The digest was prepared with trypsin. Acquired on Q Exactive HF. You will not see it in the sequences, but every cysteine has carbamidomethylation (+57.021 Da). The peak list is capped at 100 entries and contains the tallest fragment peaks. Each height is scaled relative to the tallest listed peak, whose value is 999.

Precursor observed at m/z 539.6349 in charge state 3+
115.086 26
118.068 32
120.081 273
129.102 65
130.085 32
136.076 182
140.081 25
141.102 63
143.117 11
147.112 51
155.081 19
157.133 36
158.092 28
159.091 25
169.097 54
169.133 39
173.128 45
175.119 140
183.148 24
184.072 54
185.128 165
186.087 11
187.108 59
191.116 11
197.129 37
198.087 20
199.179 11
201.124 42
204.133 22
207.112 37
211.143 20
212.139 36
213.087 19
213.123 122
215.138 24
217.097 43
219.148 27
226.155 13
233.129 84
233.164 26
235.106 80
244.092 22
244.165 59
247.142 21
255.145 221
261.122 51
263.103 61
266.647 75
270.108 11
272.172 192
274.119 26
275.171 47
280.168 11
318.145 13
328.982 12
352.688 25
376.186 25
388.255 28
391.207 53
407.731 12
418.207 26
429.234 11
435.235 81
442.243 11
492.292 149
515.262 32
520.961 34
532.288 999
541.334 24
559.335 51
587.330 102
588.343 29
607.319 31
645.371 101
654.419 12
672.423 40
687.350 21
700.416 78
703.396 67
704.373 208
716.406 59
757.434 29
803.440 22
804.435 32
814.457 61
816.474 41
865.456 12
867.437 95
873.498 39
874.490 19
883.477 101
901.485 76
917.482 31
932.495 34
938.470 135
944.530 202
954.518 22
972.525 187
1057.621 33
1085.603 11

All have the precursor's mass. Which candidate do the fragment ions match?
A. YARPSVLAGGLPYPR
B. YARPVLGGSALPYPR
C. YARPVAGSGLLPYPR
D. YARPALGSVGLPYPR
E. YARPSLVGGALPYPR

It's B: YARPVLGGSALPYPR. Number of matched b and y ions: 10 for A, 19 for B, 11 for C, 10 for D and 12 for E.

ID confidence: high
Annotated peaks: y4 (532.288); y2-NH3 (255.145); a10 (944.530); y2 (272.172); b10 (972.525); imm. Y (136.076); internal-AL (185.128); y1 (175.119); b5 (587.330); y5 (645.371); b9-H2O (883.477); internal-PY-CO (233.129); y3 (435.235); b2 (235.106); b6 (700.416); b9 (901.485); y4 2+ (266.647); b8 (814.457); y6 (716.406); b3 (391.207); a5 (559.335); internal-PY (261.122); b2-H2O (217.097); a6 (672.423); internal-PV-CO (169.133); a9 (873.498); internal-PV (197.129); a2 (207.112); internal-AL-CO (157.133); a11 (1057.621); y4-NH3 (515.262); y9 (917.482); b7 (757.434); y1-NH3 (158.092); y3-NH3 (418.207); internal-LP-CO (183.148); y7 (803.440); b10-H2O (954.518); internal-LP (211.143); b8 2+ (407.731); b9-H2O 2+ (442.243); b11 (1085.603)